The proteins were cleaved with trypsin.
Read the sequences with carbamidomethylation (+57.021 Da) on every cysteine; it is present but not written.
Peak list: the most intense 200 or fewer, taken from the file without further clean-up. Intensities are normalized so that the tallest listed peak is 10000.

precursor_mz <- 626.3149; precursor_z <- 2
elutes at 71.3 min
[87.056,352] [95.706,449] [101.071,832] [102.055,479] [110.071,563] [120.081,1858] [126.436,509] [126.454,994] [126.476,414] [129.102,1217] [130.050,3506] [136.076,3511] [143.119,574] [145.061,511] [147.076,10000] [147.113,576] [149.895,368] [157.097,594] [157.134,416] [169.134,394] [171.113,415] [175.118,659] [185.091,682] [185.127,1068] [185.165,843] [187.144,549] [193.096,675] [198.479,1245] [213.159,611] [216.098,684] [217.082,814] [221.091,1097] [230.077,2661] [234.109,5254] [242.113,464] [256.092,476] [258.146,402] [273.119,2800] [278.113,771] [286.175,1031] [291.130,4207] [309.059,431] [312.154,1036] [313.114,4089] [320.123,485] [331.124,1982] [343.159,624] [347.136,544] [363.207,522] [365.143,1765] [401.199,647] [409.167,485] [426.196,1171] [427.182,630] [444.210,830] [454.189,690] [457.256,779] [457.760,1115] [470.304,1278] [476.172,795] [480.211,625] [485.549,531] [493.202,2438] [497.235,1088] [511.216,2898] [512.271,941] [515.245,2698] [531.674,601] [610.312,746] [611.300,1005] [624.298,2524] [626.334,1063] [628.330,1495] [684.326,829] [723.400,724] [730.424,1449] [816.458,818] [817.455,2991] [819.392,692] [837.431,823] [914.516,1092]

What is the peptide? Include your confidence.
NDTLALIGYGSQ (confidence 99%)

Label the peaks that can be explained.
147.076 = y1+; 234.109 = y2+; 291.130 = y3+; 313.114 = b3-H2O+; 136.076 = immonium Y; 130.050 = y1-NH3+; 511.216 = y5+; 273.119 = y3-H2O+; 515.245 = b5+; 230.077 = b2+; 624.298 = y6+; 493.202 = y5-H2O+; 331.124 = b3+; 365.143 = int(GYGS); 628.330 = b6+; 426.196 = b4-H2O+; 221.091 = int(GY); 497.235 = b5-H2O+; 185.127 = int(LA); 286.175 = int(TLA); 611.300 = b6-NH3+; 101.071 = immonium Q; 444.210 = b4+; 217.082 = y2-NH3+; 278.113 = int(GYG); 723.400 = b7-H2O+; 454.189 = y4+; 216.098 = y2-H2O+; 193.096 = int(GY-CO); 427.182 = b4-NH3+; 143.119 = int(IG-CO); 145.061 = int(GS); 157.134 = int(LA-CO); 171.113 = int(IG); 87.056 = a1+